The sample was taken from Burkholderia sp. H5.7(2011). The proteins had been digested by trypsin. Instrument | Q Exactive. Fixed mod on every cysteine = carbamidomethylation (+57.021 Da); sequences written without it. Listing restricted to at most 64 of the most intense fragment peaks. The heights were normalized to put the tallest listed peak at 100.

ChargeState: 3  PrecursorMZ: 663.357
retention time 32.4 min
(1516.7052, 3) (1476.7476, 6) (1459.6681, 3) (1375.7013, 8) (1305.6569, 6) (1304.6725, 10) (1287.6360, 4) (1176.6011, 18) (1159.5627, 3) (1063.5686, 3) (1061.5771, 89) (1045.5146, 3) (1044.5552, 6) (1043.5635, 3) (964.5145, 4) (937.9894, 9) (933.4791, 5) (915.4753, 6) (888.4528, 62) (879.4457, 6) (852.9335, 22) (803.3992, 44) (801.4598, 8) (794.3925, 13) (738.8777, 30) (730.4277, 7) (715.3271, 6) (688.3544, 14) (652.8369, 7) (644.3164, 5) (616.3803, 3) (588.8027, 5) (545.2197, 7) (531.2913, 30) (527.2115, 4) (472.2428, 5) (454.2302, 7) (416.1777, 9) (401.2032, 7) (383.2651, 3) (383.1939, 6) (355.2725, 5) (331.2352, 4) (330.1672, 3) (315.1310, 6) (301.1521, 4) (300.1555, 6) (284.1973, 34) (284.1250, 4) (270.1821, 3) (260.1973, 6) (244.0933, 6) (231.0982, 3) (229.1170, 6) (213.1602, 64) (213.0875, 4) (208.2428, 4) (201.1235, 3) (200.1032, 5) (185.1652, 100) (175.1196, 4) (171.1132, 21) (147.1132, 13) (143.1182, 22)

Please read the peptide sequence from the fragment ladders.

Charge 3+ and m/z 663.357 put the neutral mass of the precursor at 1987.049 Da.

y series, reading in from the C-terminus, initial value water plus a proton (19.018):
y1 147.1132: +128.0954 = K
y2 260.1973: +113.0841 = L/I
y3 331.2352: +71.0379 = A
y5 616.3803: +285.1451 = a gap that could be E + R, or V + W
y6 730.4277: +114.0474 = N
y7 801.4598: +71.0321 = A
y8 964.5145: +163.0547 = Y
y9 1061.5771: +97.0626 = P
y10 1176.6011: +115.0240 = D
y11 1304.6725: +128.0714 = Q
y12 1375.7013: +71.0288 = A
y13 1476.7476: +101.0463 = T
Spacing between the final y ion and MH+: 511.31 = an open gap

The b series goes from the N-terminus, and its starting value is a proton (1.007):
b2 213.1602: +212.1529 = a gap that could be L/I + V
b3 284.1973: +71.0371 = A
b4 383.2651: +99.0678 = V

From b 383.2651, y 1476.7476 and the neutral mass: 129.05 = E

Sequence with mass gaps: [212.1529 Da]AVETAQDPYAN[285.1451 Da]ALK. L = Leu or Ile.

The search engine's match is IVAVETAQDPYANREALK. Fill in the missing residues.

212.1529 Da is IV, whose residues add up to 212.152.
285.1451 Da is RE, whose residues add up to 285.144.
Whole peptide: calculated 1987.037 Da, measured 1987.049.

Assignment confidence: 0.99
Assigned peaks: 185.1652 a2, 1061.5771 y9, 213.1602 b2, 888.4528 y16²⁺, 803.3992 y14²⁺, 284.1973 b3, 531.2913 y9²⁺, 738.8777 y13²⁺, 143.1182 internal-VA-CO, 852.9335 y15²⁺, 171.1132 internal-VA, 1176.6011 y10, 688.3544 y12²⁺, 147.1132 y1, 794.3925 y14-H2O²⁺, 1304.6725 y11, 416.1777 internal-TAQD, 937.9894 y17²⁺, 1375.7013 y12, 801.4598 y7, 652.8369 y11²⁺, 401.2032 internal-AVET, 730.4277 y6, 1044.5552 y9-NH3, 300.1555 internal-AVE, 244.0933 internal-QD, 260.1973 y2, 315.1310 internal-AQD, 1476.7476 y13, 879.4457 y16-H2O²⁺, 229.1170 internal-VE, 644.3164 y11-NH3²⁺, 200.1032 internal-AQ, 355.2725 a4, 588.8027 y10²⁺, 301.1521 internal-TAQ, 1287.6360 y11-NH3, 331.2352 y3, 213.0875 internal-DP, 964.5145 y8, 201.1235 internal-VE-CO, 1043.5635 y9-H2O, 330.1672 internal-VET, 270.1821 internal-VAV, 383.2651 b4, 231.0982 internal-ET, 616.3803 y5